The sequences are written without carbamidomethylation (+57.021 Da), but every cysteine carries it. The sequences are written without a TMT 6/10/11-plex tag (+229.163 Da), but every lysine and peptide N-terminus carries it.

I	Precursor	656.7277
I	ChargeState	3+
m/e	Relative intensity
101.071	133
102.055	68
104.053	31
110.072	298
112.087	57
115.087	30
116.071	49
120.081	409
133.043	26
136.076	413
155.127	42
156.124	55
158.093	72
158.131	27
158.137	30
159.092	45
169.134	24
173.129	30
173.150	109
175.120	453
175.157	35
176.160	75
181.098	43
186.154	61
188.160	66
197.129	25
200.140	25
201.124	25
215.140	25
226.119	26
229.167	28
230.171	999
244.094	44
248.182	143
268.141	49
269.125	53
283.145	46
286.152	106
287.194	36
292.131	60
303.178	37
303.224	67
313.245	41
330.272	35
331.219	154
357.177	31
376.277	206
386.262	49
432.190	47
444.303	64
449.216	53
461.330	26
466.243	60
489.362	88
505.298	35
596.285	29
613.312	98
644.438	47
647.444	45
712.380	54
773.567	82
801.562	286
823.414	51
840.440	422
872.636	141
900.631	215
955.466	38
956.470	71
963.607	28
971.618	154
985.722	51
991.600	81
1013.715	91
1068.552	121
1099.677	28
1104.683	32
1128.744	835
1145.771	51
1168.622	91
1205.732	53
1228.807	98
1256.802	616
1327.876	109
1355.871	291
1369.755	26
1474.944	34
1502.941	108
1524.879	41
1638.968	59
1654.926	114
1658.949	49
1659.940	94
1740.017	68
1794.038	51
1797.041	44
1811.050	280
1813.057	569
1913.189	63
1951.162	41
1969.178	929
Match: TLKVLDQVFYQR
Match confidence: 99%
Modified residues: only the fixed ones
Chemical formula: C86[13C]8H152N20[15N]2O23
Theoretical neutral mass: 1967.1610 Da
Precursor mass error: +0.1 ppm
From protein: Rho guanine nucleotide exchange factor 12 (ARHGEF12, Q9NZN5)
Position in protein: 805-816
Organism: Homo sapiens
Order not fixed by the main ion series: none
Peak identities: imm Q = 101.071 | imm R-17 = 112.087 | imm F = 120.081 | imm Y = 136.076 | y1-17 = 158.093 | y1 = 175.120 | tag ion = 230.171 | int(DQ) = 244.094 | y2-17 = 286.152 | int(YQ) = 292.131 | y2 = 303.178 | a1 = 303.224 | b1 = 331.219 | int(LDQ) = 357.177 | b2 = 444.303 | y3-17 = 449.216 | y3 = 466.243 | y4-17 = 596.285 | y4 = 613.312 | y5 = 712.380 | a3 = 773.567 | b3 = 801.562 | y6-17 = 823.414 | y6 = 840.440 | a4 = 872.636 | b4 = 900.631 | y7 = 955.466 | a5 = 985.722 | b5 = 1013.715 | y8 = 1068.552 | b6 = 1128.744 | a7 = 1228.807 | b7 = 1256.802 | a8 = 1327.876 | b8 = 1355.871 | a9 = 1474.944 | b9 = 1502.941 | y10 = 1524.879

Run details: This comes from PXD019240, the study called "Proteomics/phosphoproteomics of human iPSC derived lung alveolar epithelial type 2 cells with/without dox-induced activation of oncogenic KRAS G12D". The sample was obtained from Homo sapiens. Recorded for this sample: strain: iPSC line with NKX2-1 GFP and SFTPC tdTomato reporters; material: iPSC-derived alveolar epithelial type 2 cells; genotype: doxycycline-inducible KRAS G12D in AAVS1; extract: whole proteome; tmt mix: doxycycline vs vehicle. Digestion protease: trypsin. Mass spectrometer: Q Exactive HF-X. Fragments with a clear isotope pattern were recalculated as singly charged ions.